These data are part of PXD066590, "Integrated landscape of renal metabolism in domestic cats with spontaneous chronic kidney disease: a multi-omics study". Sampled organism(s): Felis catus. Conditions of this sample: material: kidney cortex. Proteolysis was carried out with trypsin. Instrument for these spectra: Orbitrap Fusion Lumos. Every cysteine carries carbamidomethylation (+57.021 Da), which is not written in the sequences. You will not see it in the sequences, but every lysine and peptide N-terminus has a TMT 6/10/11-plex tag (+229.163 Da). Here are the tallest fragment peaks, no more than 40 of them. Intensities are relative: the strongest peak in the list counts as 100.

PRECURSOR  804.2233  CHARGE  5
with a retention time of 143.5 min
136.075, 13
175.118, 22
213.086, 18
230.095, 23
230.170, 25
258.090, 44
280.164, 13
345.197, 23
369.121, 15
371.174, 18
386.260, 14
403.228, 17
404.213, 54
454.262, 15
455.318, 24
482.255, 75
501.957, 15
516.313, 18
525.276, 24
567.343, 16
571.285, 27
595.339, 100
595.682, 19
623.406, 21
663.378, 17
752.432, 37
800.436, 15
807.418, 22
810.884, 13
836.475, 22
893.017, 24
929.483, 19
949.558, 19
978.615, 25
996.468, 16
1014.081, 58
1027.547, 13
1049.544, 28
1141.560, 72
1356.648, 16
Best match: DHLPDLEPKPALLEPCLYTNTPDEHFILDR 0.99
Modified residues: only the fixed ones
Chemical formula: C176[13C]8H284N42[15N]2O54S
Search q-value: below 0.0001
Species: Felis catus
Order not fixed by the main ion series: P4-D5, L6-E7, P8-K9, P10-A11, P15-L17, Y18-T19, N20-T21, P22-D23, L28-D29
What each peak is: 175.12 y1 | 403.23 y3 | 516.31 y4 | 663.38 y5 | 800.44 y6 | 929.48 y7 | 1141.56 y9 | 571.29 y9^2 | 1356.65 y11 | 810.88 y13^2 | 345.20 b1 | 482.26 b2 | 595.34 b3 | 807.42 b5 | 404.21 b5^2 | 1049.54 b7 | 525.28 b7^2 | 752.43 b9^2 | 501.96 b9^3 | 836.48 b11^2 | 893.02 b12^2 | 595.68 b12^3 | 949.56 b13^2 | 1014.08 b14^2 | 454.26 a2 | 567.34 a3 | 213.09 int(PD) | 230.10 int(PC-CO) | 258.09 int(PC) | 371.17 int(PCL) | 455.32 int(PK) | 623.41 int(PKPA) | 136.08 imm(Y) | 230.17 whole tag